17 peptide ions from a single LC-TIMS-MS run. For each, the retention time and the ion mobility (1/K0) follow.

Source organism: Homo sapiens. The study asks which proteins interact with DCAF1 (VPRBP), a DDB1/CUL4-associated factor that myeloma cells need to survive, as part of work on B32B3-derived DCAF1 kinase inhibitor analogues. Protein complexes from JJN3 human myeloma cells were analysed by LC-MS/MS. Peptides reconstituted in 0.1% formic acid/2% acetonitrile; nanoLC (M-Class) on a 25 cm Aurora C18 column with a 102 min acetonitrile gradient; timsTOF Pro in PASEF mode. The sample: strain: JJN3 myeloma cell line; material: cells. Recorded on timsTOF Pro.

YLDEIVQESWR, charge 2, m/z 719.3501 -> 1/K0 0.969, RT 86.6 min
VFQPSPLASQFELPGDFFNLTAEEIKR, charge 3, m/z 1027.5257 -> 1/K0 1.098, RT 111.3 min
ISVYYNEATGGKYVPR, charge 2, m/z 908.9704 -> 1/K0 1.124, RT 62.6 min
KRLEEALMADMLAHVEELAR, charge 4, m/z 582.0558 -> 1/K0 0.897, RT 105.0 min
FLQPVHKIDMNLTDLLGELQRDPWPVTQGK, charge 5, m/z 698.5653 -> 1/K0 0.885, RT 108.7 min
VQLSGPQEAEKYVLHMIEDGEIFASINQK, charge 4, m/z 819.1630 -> 1/K0 1.015, RT 112.5 min
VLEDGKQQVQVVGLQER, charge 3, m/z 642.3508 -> 1/K0 0.862, RT 58.7 min
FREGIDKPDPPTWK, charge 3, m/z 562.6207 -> 1/K0 0.833, RT 55.1 min
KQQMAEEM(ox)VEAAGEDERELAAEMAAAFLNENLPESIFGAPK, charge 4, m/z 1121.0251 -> 1/K0 1.244, RT 115.2 min
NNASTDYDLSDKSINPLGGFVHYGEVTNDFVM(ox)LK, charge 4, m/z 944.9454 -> 1/K0 1.081, RT 102.6 min
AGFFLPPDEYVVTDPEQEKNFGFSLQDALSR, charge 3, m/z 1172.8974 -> 1/K0 1.131, RT 109.4 min
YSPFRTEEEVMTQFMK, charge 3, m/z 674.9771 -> 1/K0 0.868, RT 97.8 min
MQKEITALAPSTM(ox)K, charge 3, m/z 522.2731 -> 1/K0 0.811, RT 47.0 min
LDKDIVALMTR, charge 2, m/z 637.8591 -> 1/K0 0.938, RT 75.7 min
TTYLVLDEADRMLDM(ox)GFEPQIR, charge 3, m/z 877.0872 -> 1/K0 0.950, RT 106.7 min
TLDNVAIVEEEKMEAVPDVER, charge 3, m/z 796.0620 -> 1/K0 0.931, RT 87.8 min
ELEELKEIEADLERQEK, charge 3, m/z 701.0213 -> 1/K0 0.935, RT 93.1 min